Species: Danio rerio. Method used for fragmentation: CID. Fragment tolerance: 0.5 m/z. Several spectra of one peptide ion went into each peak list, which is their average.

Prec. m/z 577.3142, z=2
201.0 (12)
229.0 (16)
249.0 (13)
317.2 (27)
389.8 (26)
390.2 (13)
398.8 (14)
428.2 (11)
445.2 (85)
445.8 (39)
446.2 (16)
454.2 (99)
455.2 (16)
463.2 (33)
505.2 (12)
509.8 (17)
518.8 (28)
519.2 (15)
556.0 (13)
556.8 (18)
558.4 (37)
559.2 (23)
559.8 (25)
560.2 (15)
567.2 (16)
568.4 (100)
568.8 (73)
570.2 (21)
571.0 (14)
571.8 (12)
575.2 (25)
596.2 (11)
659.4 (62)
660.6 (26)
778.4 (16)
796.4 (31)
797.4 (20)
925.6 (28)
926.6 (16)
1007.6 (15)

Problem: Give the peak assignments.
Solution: 317.2 [y3]; 445.2 [y4]; 558.4 [y5]; 659.4 [y6]; 796.4 [y7]; 398.8 [y7^2+]; 925.6 [y8]; 463.2 [y8^2+]; 229.0 [b2]; 596.2 [b5]; 1007.6 [b9]; 428.2 [y4-NH3]; 778.4 [y7-H2O]; 201.0 [a2]; 568.4 [parent-H2O^2+]; 660.6 [y6 13C]; 797.4 [y7 13C]; 926.6 [y8 13C]

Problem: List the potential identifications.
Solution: VEEHTLQGLK 99%

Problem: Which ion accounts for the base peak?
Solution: What appears at m/z 568.4 is parent-H2O^2+, namely the whole peptide after loss of water.

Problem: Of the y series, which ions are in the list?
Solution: y3, y4, y5, y6, y7 and y8.